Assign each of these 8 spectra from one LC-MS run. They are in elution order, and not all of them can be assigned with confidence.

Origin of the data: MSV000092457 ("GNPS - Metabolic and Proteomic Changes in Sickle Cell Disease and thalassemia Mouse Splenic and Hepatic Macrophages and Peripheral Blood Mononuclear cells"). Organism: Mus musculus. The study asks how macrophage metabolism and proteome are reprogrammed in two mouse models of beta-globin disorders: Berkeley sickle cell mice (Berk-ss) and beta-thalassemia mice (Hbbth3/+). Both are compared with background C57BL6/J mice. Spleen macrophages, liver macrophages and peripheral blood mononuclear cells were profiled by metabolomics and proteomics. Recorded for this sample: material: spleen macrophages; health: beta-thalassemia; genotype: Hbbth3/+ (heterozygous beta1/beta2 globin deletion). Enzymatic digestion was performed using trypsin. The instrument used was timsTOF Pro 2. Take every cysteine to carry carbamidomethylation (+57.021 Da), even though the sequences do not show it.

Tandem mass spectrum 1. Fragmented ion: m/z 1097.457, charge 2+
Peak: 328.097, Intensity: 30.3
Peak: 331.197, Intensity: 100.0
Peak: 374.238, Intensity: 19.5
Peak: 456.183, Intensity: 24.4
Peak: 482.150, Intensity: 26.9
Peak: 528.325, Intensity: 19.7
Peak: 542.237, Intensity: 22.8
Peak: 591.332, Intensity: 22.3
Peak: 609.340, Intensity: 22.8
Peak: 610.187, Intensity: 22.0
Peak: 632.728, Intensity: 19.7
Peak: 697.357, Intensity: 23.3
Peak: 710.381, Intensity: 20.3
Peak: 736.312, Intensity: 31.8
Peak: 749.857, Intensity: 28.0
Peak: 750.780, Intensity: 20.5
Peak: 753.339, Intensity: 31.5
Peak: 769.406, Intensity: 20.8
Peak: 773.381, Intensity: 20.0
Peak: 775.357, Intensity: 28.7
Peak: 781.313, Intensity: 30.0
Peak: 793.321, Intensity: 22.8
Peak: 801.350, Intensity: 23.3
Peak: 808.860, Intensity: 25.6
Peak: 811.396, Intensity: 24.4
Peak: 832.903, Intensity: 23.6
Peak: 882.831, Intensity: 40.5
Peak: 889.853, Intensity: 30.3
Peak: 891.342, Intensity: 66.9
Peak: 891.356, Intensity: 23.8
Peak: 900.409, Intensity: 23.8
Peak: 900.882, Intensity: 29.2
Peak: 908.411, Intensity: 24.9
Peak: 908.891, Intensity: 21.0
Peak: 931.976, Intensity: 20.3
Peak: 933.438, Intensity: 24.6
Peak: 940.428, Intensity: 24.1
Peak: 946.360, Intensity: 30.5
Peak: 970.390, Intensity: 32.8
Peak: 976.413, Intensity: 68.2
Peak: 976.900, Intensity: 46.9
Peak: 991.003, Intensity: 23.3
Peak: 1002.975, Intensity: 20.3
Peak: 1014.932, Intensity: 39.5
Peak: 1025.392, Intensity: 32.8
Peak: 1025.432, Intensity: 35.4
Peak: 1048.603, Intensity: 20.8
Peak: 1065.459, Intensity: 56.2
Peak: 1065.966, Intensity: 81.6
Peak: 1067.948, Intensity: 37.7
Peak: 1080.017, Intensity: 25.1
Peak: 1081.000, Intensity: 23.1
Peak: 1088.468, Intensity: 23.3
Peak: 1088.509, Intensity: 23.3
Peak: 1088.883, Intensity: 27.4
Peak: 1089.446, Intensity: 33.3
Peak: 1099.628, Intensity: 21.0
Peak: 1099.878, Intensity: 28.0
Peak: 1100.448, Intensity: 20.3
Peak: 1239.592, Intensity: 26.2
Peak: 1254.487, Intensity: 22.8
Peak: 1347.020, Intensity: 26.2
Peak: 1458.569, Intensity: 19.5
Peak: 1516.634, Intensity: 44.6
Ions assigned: y3 at 331.197, parent-CH4SO 2+ isotope at 1065.966, y16 2+ at 891.342, parent-CH4SO 2+ at 1065.459, y16-NH3 2+ at 882.831, y10-H2O at 1089.446, y9 at 970.390, y7-NH3 at 736.312, y7 at 753.339, b9 at 940.428, y11 at 1254.487
Likeliest peptide: LEAVSHTSDM[Oxidation]HCGYGDSPSK, probability 90%

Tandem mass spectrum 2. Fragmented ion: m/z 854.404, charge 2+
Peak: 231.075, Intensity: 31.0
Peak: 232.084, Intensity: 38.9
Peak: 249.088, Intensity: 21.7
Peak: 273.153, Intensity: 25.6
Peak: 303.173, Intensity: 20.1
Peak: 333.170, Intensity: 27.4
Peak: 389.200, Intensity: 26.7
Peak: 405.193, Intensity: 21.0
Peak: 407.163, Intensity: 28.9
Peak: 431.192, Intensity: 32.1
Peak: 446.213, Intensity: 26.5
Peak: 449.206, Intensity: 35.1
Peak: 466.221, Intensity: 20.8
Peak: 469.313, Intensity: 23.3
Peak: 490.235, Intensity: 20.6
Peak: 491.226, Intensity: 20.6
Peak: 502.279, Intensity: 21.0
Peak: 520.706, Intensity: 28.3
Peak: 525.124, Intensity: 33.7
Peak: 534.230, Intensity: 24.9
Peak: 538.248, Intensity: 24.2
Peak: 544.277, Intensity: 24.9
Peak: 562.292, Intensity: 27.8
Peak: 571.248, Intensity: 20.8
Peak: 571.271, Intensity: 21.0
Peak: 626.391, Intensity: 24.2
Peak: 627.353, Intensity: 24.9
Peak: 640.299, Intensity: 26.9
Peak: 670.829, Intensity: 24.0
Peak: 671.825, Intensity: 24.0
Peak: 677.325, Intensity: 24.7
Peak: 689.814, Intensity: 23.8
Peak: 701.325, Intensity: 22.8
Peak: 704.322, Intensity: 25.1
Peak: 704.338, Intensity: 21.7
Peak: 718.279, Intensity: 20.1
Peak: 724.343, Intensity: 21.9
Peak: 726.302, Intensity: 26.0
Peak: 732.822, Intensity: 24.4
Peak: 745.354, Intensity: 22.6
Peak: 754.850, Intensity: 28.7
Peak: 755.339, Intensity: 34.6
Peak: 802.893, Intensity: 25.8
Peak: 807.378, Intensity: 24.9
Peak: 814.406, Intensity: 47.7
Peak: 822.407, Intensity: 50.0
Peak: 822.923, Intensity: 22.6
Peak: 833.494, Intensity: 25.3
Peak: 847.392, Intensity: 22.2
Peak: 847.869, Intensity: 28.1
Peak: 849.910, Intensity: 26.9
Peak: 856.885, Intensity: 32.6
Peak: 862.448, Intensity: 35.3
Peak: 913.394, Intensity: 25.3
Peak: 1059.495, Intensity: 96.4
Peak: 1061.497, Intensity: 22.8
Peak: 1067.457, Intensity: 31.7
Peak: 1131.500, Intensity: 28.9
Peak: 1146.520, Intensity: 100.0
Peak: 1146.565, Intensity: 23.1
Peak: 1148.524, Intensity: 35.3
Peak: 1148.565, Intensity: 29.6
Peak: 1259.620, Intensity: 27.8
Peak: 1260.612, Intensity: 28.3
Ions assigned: y10 at 1146.520, y9 at 1059.495, parent-CH4SO 2+ at 822.407, b4 at 449.206, b4-H2O at 431.192, y11 isotope at 1260.612, b5 at 562.292, y11 at 1259.620, y3 at 333.170, b5-H2O at 544.277, y13-H2O 2+ at 745.354
Likeliest peptide: TVTM[Oxidation]ISPEDEQKGEK, probability 90%

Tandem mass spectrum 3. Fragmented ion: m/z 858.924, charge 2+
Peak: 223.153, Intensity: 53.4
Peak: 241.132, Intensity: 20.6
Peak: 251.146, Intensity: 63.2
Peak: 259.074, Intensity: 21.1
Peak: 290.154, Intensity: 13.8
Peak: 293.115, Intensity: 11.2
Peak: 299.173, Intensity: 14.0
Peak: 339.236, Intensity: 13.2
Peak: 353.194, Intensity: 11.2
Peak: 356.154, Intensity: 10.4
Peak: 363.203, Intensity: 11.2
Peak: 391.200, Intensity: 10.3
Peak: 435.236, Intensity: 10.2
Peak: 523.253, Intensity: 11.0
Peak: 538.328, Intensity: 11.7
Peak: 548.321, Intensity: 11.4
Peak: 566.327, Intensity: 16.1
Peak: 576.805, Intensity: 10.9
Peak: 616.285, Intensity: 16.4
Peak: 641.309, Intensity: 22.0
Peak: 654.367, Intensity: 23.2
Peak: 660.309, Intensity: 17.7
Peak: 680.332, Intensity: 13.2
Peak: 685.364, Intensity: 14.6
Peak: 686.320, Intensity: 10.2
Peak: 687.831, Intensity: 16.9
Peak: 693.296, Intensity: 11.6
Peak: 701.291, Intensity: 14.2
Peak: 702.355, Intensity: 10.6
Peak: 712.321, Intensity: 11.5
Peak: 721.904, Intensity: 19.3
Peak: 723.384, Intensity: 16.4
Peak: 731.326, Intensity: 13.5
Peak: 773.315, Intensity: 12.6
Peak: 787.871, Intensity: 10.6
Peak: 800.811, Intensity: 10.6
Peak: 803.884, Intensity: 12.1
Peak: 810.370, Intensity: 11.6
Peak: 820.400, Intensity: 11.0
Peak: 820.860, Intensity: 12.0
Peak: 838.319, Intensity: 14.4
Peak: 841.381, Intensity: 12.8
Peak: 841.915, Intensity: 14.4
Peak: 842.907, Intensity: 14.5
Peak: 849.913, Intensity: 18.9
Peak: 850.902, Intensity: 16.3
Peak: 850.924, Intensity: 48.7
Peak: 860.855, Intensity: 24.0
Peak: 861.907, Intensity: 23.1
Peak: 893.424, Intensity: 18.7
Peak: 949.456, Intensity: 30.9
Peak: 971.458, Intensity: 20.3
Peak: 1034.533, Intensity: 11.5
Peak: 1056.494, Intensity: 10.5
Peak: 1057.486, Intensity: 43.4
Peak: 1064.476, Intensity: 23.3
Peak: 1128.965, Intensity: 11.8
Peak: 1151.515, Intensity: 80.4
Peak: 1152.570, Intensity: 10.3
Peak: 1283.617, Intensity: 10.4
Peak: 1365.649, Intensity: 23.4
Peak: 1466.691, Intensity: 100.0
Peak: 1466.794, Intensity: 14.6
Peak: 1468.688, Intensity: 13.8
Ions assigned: y13 at 1466.691, y10 at 1151.515, b2 at 251.146, a2 at 223.153, y8 at 949.456, y12 at 1365.649, y9 at 1064.476, parent-H2O 2+ at 849.913, b5 at 566.327, b5-H2O at 548.321, y7 at 820.400, b4-H2O at 435.236
Likeliest peptide: HITTISDETSEQVTR, probability 90%

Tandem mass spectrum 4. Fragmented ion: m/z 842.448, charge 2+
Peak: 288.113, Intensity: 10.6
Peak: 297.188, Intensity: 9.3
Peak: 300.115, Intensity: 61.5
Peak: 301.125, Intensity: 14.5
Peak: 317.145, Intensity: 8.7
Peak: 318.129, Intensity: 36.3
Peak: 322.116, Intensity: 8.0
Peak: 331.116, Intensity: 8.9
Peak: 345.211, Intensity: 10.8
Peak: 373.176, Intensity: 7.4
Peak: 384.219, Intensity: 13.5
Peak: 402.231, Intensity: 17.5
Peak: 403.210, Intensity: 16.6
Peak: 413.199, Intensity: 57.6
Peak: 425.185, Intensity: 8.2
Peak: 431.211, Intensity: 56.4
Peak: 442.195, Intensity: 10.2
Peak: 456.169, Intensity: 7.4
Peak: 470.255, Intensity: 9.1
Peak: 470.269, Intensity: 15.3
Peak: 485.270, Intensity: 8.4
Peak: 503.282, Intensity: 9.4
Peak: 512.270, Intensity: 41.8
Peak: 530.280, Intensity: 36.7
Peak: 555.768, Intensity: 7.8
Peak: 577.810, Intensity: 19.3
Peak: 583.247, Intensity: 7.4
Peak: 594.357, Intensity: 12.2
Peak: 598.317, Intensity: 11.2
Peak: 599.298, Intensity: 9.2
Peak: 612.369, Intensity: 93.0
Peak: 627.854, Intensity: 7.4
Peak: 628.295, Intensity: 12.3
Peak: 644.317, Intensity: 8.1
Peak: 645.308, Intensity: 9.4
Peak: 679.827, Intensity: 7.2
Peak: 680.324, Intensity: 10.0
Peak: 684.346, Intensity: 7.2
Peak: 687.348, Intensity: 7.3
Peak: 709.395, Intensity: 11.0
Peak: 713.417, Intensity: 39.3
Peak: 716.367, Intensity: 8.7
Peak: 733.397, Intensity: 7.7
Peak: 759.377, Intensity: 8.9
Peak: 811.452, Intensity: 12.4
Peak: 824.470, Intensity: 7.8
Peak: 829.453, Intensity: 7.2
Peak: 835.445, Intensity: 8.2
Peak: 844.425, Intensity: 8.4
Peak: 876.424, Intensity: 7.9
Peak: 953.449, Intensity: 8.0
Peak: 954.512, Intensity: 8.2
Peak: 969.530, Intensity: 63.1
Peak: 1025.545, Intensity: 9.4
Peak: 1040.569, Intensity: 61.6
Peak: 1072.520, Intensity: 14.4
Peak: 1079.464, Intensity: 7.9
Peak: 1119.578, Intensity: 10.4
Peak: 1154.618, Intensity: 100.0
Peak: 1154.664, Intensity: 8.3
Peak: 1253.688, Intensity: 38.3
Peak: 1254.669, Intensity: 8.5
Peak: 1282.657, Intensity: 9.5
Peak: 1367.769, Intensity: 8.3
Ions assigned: y11 at 1154.618, y6 at 612.369, y9 at 969.530, y10 at 1040.569, b3-H2O at 300.115, b4-H2O at 413.199, b4 at 431.211, b5-H2O at 512.270, y7 at 713.417, y12 at 1253.688, b5 at 530.280, b3 at 318.129, y11 2+ at 577.810, y4 at 402.231, b10 at 1072.520, y4-H2O at 384.219, y6-H2O at 594.357, y3 at 345.211, b12 at 1282.657, a12 at 1254.669, y9 2+ at 485.270, b6 at 644.317
Likeliest peptide: SETLVNAQQTPLGTPK, probability 99%

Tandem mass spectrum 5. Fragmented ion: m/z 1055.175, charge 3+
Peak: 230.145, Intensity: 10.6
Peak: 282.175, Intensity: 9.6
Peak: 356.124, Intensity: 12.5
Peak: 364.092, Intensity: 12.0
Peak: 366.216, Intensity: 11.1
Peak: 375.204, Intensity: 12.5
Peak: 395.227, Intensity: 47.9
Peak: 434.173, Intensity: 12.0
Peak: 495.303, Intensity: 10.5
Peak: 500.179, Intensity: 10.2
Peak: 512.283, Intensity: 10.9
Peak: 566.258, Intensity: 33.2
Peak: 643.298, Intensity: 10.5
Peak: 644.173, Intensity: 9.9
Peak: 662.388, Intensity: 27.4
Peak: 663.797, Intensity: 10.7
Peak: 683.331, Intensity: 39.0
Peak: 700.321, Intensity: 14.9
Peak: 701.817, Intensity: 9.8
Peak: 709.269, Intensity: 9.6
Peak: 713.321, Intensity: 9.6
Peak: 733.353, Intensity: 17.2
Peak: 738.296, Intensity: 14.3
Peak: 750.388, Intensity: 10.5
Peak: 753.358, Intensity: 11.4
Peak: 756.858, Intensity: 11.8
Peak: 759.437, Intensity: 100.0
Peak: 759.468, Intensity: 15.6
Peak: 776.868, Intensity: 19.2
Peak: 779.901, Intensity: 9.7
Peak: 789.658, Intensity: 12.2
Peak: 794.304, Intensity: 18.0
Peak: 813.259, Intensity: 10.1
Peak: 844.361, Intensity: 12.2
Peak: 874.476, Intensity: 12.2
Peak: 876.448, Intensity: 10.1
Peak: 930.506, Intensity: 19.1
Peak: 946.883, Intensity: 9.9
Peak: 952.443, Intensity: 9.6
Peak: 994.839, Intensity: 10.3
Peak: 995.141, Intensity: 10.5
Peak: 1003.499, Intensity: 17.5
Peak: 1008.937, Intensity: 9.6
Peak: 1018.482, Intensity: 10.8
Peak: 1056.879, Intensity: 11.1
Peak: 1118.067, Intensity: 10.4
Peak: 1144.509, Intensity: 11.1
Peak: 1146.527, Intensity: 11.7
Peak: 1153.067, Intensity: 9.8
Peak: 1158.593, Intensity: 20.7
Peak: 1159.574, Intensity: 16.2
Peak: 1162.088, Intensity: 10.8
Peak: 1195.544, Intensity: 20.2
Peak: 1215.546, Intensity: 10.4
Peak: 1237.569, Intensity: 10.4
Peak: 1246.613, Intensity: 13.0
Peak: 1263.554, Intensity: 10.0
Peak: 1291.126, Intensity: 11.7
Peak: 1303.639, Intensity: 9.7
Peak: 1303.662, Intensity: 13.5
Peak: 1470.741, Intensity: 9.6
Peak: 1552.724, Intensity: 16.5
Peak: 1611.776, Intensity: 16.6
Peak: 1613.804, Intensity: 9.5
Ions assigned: y7 at 759.437, y3 at 395.227, b8 at 683.331, b7-H2O at 566.258, y6 at 662.388, y11 at 1158.593, y15 2+ at 776.868, y9 at 930.506, y14 2+ at 733.353, b17 at 1611.776, y15 at 1552.724, b5-H2O at 356.124, int. PPAVF at 512.283, y2-H2O at 230.145, y13-NH3 2+ at 643.298
Likeliest peptide: GDSGGPLVCSNVAQGIVSYGSNNGNPPAVFTK, probability 90%

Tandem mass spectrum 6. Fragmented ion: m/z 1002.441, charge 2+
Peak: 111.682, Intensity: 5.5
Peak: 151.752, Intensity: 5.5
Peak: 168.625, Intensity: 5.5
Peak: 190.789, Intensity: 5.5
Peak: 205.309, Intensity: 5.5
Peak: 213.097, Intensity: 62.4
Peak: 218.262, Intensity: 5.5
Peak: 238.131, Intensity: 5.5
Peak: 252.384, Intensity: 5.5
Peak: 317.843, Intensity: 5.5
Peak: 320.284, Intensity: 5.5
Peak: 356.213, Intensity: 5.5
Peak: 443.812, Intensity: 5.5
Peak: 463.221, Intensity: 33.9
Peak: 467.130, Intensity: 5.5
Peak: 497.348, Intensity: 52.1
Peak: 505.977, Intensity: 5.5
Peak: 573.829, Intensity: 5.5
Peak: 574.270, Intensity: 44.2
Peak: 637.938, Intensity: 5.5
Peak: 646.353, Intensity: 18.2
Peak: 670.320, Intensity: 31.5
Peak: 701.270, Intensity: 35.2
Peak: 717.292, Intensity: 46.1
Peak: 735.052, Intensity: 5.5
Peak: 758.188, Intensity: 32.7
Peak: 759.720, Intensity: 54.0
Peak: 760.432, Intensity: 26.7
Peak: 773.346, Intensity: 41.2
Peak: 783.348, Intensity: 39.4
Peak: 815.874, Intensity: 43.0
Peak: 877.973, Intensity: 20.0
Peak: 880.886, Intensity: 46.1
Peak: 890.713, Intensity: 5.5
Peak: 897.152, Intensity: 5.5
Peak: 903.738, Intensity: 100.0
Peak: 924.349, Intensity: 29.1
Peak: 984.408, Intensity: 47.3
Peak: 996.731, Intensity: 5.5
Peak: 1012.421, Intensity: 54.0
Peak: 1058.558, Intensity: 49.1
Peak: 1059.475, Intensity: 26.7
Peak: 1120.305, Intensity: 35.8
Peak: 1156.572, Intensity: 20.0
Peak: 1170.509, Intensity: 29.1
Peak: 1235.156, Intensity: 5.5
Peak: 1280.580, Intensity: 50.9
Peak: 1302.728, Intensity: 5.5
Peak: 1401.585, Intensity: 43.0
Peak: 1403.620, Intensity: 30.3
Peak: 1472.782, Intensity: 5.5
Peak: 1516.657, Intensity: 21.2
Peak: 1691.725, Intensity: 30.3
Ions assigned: y2 at 213.097, y7 at 717.292, y16 2+ at 880.886, b10-H2O at 1170.509, b9 at 1059.475, y14 at 1516.657
Likeliest peptide: ENPFNSQIEEVFGDQGGH, probability 90%

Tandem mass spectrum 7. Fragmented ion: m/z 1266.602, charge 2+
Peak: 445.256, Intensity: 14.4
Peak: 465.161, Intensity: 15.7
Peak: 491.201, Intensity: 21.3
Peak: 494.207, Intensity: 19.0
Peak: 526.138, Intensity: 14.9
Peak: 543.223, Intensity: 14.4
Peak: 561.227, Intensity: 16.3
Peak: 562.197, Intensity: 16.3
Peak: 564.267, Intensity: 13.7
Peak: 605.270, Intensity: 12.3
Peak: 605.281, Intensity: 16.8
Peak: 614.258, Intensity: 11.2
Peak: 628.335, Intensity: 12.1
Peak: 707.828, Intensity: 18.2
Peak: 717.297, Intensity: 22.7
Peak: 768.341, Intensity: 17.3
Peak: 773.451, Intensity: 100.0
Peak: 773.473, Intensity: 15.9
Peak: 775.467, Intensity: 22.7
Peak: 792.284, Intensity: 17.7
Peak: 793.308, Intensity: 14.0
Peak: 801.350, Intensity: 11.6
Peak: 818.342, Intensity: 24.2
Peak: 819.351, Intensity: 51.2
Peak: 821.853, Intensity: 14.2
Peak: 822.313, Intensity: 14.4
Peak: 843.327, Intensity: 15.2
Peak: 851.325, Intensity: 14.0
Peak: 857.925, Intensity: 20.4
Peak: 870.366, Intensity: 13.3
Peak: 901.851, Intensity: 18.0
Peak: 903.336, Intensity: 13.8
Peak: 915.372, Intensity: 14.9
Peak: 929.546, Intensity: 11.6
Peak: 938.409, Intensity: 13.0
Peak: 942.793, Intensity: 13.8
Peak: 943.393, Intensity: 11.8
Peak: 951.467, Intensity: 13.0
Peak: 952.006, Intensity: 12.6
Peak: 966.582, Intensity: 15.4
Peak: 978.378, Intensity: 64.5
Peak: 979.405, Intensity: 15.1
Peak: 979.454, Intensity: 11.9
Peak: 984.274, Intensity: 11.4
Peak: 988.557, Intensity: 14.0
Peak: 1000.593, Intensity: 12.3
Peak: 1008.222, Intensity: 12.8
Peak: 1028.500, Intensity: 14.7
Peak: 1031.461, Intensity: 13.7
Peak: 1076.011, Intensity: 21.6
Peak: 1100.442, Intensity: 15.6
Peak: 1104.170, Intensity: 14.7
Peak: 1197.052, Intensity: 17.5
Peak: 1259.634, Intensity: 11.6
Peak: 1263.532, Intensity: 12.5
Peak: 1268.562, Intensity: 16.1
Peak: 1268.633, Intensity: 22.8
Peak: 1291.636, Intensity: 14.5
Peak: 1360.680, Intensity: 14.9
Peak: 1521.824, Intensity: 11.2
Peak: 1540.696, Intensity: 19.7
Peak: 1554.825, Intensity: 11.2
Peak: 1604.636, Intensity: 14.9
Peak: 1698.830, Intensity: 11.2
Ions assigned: y7 at 773.451, b8 at 978.378, b7 at 818.342, y16 2+ at 857.925, b5 at 561.227, b5-H2O at 543.223, y10 at 1000.593, y9 at 929.546, b6-H2O at 614.258, y15 at 1554.825
Likeliest peptide: TCEVAAWCPVENDAGVPTPAFLK, probability 90%

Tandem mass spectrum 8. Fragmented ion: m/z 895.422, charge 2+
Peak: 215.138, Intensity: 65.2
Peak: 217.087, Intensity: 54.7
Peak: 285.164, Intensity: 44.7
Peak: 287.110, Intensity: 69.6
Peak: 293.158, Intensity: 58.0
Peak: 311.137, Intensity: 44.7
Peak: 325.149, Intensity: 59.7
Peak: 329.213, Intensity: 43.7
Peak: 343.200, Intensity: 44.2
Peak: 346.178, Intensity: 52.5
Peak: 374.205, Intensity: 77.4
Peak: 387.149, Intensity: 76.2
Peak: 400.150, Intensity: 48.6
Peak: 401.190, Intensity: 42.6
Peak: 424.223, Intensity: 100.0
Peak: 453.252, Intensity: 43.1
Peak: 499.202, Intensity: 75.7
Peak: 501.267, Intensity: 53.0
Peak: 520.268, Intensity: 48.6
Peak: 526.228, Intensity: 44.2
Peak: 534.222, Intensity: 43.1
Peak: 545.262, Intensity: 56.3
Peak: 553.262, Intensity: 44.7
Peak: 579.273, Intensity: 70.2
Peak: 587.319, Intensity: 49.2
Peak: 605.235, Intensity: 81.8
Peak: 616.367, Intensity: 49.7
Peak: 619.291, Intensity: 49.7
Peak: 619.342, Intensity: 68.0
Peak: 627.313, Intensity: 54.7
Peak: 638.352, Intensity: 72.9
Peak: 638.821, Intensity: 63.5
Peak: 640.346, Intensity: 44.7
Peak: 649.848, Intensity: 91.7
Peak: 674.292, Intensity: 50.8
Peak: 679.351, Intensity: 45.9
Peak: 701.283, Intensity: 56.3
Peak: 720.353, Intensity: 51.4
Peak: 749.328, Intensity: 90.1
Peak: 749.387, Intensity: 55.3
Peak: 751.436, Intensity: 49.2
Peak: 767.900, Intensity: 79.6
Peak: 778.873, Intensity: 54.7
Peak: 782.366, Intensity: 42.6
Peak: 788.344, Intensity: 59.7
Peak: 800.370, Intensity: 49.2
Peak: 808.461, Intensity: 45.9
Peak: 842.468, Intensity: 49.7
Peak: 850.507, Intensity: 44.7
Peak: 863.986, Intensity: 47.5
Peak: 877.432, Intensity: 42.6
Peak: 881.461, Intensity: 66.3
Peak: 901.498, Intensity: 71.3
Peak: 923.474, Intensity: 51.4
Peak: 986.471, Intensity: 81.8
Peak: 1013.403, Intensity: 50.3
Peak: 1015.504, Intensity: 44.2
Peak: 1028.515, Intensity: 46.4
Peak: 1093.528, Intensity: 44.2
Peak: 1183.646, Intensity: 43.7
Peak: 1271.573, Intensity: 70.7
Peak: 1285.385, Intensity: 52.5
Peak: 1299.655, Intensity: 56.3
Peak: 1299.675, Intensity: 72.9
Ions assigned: y9 at 986.471, y4 at 499.202, y7 at 800.370, y7-H2O at 782.366
Likeliest peptide: SELQQAFSVTSLTDTY, probability 60%; other, probability 40%